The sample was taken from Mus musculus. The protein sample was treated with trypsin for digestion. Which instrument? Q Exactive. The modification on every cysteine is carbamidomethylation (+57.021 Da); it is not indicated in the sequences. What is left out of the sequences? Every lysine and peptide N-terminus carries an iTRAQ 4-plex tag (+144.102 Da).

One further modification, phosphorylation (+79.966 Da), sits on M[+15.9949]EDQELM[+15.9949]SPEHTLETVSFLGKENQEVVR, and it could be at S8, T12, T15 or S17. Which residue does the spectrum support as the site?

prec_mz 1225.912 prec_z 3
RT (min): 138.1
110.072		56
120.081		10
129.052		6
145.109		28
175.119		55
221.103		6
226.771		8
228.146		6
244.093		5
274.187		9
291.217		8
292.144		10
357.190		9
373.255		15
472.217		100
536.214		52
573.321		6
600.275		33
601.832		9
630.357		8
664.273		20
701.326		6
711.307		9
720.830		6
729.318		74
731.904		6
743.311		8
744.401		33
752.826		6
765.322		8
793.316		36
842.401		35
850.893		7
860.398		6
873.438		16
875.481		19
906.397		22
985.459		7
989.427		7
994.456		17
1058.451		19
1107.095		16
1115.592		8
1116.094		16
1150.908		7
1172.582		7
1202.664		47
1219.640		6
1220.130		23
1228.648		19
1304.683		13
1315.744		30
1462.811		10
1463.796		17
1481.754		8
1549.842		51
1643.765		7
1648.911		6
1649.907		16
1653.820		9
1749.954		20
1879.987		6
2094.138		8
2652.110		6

Looking at y18^2 at 1115.592 and y20^2 at 1228.648, the match is with S8, not with T12. Ion evidence (y14^2 at 875.481, y20^2 at 1228.648 and y14 at 1749.954) fits S8, not T15. The fragment evidence, y14^2 at 875.481, y12 at 1549.842 and y14 at 1749.954, agrees with S8 but not with S17. The modification is assigned to S8: M[+15.9949]EDQELM[+15.9949]S[+79.9663]PEHTLETVSFLGKENQEVVR.

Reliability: 0.99
Peak annotations: b3-CH4SO = 472.217 | b5-CH4SO = 729.318 | H immonium = 110.072 | y1 = 175.119 | b3 = 536.214 | y12 = 1549.842 | y9 = 1202.664 | b5 = 793.316 | b6-CH4SO = 842.401 | y6 = 744.401 | b4-CH4SO = 600.275 | y10 = 1315.744 | intact tag = 145.109 | y20-NH3^2 = 1220.130 | b6 = 906.397 | b4 = 664.273 | y14 = 1749.954 | y14^2 = 875.481 | y20^2 = 1228.648 | y18-NH3^2 = 1107.095 | y7 = 873.438 | y18^2 M+1 = 1116.094 | y3 = 373.255 | F immonium = 120.081 | b1 = 292.144 | y11 = 1462.811 | y9^2 = 601.832 | b2-CH4SO = 357.190 | y2 = 274.187 | y18^2 = 1115.592 | a5 = 765.322 | b11-H3PO4^2 = 743.311 | y5 = 630.357 | y20-H2O^2 = 1219.640 | y13 = 1648.911 | y8^2 = 573.321 | y11^2 = 731.904 | DQ internal = 244.093